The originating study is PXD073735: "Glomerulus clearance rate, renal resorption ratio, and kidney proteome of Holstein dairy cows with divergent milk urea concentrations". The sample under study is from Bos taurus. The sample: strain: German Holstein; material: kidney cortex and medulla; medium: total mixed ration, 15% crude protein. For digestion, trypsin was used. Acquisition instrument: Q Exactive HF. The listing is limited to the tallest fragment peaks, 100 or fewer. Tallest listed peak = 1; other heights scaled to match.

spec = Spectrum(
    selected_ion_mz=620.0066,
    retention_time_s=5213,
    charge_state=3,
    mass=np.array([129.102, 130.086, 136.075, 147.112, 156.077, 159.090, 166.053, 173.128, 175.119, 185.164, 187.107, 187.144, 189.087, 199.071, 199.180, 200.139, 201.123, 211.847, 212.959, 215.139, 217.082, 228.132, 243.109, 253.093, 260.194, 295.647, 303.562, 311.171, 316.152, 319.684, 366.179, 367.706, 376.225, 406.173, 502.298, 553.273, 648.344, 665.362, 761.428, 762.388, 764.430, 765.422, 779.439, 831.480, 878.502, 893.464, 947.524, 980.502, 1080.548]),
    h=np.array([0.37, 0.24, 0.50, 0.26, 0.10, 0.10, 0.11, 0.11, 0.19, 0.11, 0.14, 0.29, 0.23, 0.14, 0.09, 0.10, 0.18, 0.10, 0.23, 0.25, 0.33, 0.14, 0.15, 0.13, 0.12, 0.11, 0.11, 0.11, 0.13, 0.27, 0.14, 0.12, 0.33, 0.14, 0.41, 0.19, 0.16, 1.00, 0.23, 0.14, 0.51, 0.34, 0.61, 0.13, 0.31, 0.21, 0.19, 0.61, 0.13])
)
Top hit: TLSHNLLVSEVYNQLK
Confidence in the match: firm
Calculated mass: 1856.9996 Da | Intensity explained: 73% | Cleavages seen: 10 of 15 | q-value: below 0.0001 | Protein match: Cullin-4B (CUL4B, A0AAA9T9F6) | Protein positions: 878-893 | Organism: Bos taurus | Measured neutral mass: 1856.998 Da
Ion assignments: 147.112 -> y1, 260.194 -> y2, 502.298 -> y4, 665.362 -> y5, 764.430 -> y6, 893.464 -> y7, 980.502 -> y8, 215.139 -> b2, 553.273 -> b5, 779.439 -> b7, 878.502 -> b8, 129.102 -> y1-H2O, 130.086 -> y1-NH3, 648.344 -> b6-H2O, 761.428 -> b7-H2O, 947.524 -> b9-H2O, 187.144 -> a2, 173.128 -> internal-LS-CO, 187.107 -> internal-VS, 189.087 -> internal-SE-CO, 199.071 -> internal-SE-H2O, 200.139 -> internal-NL-CO, 201.123 -> internal-LS, 217.082 -> internal-SE, 228.132 -> internal-NL, 243.109 -> internal-NQ, 316.152 -> internal-VSE, 406.173 -> internal-YNQ, 136.075 -> imm. Y